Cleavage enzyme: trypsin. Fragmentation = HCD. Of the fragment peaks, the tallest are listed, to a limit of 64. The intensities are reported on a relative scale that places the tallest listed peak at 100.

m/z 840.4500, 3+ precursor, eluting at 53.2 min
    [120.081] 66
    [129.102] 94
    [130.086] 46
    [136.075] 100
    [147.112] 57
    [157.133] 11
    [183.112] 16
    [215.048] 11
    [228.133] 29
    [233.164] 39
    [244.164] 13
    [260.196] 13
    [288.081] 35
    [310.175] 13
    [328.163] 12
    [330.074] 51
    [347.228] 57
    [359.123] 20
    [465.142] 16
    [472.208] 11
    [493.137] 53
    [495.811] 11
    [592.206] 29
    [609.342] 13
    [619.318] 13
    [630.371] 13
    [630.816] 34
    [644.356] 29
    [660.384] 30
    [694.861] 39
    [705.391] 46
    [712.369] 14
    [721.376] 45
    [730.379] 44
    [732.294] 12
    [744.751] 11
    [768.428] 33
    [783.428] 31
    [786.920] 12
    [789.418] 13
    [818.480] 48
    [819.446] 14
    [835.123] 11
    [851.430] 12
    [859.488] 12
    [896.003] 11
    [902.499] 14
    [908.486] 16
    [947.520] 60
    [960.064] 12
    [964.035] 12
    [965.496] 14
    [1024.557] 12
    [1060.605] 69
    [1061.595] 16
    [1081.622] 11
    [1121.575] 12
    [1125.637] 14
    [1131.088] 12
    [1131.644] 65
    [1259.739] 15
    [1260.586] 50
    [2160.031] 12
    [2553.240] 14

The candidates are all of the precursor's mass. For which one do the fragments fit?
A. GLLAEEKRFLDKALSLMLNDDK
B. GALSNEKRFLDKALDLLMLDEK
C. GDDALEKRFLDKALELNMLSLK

C: GDDALEKRFLDKALELNMLSLK. The b and y ions that match come to 1 for A, 1 for B and 20 for C.

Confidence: confident
Fragment annotation:
129.102,y1-H2O+
1060.605,y9+
120.081,imm F
1131.644,y10+
947.520,y8+
147.112,y1+
347.228,y3+
818.480,y7+
130.086,y1-NH3+
705.391,y6+
721.376,b13-H2O++
730.379,b13++
694.861,b12++
288.081,b3+
630.816,b11++
228.133,internal LN
359.123,b4+
1259.739,y11+
260.196,y2+
630.371,y11++
851.430,b15++
960.064,y16++
786.920,b14++
1121.575,b20-H2O++
472.208,b5+
896.003,y15++